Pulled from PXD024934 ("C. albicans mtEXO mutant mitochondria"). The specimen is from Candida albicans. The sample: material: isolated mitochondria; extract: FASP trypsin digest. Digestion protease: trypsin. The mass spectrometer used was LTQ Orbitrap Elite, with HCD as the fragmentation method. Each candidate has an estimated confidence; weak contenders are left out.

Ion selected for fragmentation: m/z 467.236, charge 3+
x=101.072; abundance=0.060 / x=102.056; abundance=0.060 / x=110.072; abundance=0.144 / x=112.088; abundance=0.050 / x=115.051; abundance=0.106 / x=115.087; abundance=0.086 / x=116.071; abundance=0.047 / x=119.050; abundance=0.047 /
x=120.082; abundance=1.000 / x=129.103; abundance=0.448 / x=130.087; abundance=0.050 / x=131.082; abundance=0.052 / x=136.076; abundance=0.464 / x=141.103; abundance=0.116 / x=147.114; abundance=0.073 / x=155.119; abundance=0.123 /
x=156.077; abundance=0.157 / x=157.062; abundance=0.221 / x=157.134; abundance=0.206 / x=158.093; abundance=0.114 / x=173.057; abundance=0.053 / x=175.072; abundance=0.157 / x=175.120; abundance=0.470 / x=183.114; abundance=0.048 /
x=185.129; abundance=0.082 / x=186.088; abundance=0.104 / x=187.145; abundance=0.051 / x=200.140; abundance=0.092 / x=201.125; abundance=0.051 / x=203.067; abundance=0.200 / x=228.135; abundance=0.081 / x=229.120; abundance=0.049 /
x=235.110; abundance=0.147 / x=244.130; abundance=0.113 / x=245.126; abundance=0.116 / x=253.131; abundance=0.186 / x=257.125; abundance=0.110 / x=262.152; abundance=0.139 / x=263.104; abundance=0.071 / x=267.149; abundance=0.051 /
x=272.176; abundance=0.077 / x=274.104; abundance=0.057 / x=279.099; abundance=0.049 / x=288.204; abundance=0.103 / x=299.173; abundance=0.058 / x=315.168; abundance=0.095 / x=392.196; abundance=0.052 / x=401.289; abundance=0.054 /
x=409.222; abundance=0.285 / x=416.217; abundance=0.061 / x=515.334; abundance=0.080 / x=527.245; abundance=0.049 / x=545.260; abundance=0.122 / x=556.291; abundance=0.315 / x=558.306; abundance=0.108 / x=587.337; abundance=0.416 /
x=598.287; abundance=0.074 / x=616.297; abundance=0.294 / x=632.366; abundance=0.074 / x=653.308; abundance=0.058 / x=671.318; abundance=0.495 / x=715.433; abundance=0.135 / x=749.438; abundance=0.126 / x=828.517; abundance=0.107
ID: KDTAEAIDFFSR (very high, 99%)
Mods: none
Elemental formula: C62H94N16O21
Monoisotopic mass: 1398.6779 Da
Intensity explained: 48%
Backbone bonds with an ion: 9 of 11
Measured neutral mass: 1398.686 Da
Stretches of unproven order: K1-D2, T3-A4
Identified fragments:
x=101.072; abundance=0.060; ann=unassigned / x=102.056; abundance=0.060; ann=immonium E / x=110.072; abundance=0.144; ann=unassigned / x=112.088; abundance=0.050; ann=immonium R-17 / x=115.051; abundance=0.106; ann=unassigned / x=115.087; abundance=0.086; ann=unassigned / x=116.071; abundance=0.047; ann=unassigned / x=119.050; abundance=0.047; ann=unassigned /
x=120.082; abundance=1.000; ann=immonium F / x=129.103; abundance=0.448; ann=unassigned / x=130.087; abundance=0.050; ann=unassigned / x=131.082; abundance=0.052; ann=unassigned / x=136.076; abundance=0.464; ann=unassigned / x=141.103; abundance=0.116; ann=unassigned / x=147.114; abundance=0.073; ann=unassigned / x=155.119; abundance=0.123; ann=unassigned /
x=156.077; abundance=0.157; ann=unassigned / x=157.062; abundance=0.221; ann=unassigned / x=157.134; abundance=0.206; ann=int(AI-28) / x=158.093; abundance=0.114; ann=y(1)-17 / x=173.057; abundance=0.053; ann=unassigned / x=175.072; abundance=0.157; ann=unassigned / x=175.120; abundance=0.470; ann=y(1) / x=183.114; abundance=0.048; ann=unassigned /
x=185.129; abundance=0.082; ann=int(AI) / x=186.088; abundance=0.104; ann=unassigned / x=187.145; abundance=0.051; ann=unassigned / x=200.140; abundance=0.092; ann=unassigned / x=201.125; abundance=0.051; ann=int(ID-28) / x=203.067; abundance=0.200; ann=unassigned / x=228.135; abundance=0.081; ann=unassigned / x=229.120; abundance=0.049; ann=int(ID) /
x=235.110; abundance=0.147; ann=int(FS) / x=244.130; abundance=0.113; ann=b(2) / x=245.126; abundance=0.116; ann=y(2)-17 / x=253.131; abundance=0.186; ann=unassigned / x=257.125; abundance=0.110; ann=unassigned / x=262.152; abundance=0.139; ann=y(2) / x=263.104; abundance=0.071; ann=int(DF) / x=267.149; abundance=0.051; ann=unassigned /
x=272.176; abundance=0.077; ann=unassigned / x=274.104; abundance=0.057; ann=unassigned / x=279.099; abundance=0.049; ann=unassigned / x=288.204; abundance=0.103; ann=unassigned / x=299.173; abundance=0.058; ann=unassigned / x=315.168; abundance=0.095; ann=unassigned / x=392.196; abundance=0.052; ann=y(3)-17 / x=401.289; abundance=0.054; ann=unassigned /
x=409.222; abundance=0.285; ann=y(3) / x=416.217; abundance=0.061; ann=b(4) / x=515.334; abundance=0.080; ann=unassigned / x=527.245; abundance=0.049; ann=b(5)-18 / x=545.260; abundance=0.122; ann=b(5) / x=556.291; abundance=0.315; ann=y(4) / x=558.306; abundance=0.108; ann=unassigned / x=587.337; abundance=0.416; ann=unassigned /
x=598.287; abundance=0.074; ann=b(6)-18 / x=616.297; abundance=0.294; ann=b(6) / x=632.366; abundance=0.074; ann=unassigned / x=653.308; abundance=0.058; ann=y(5)-18 / x=671.318; abundance=0.495; ann=y(5) / x=715.433; abundance=0.135; ann=unassigned / x=749.438; abundance=0.126; ann=unassigned / x=828.517; abundance=0.107; ann=unassigned
Probably co-isolated: SDAANLLKPMLAR (3+), giving b(2) 203.07, b(3) 274.10, y(5) 587.34, y(6) 715.43, y(7) 828.52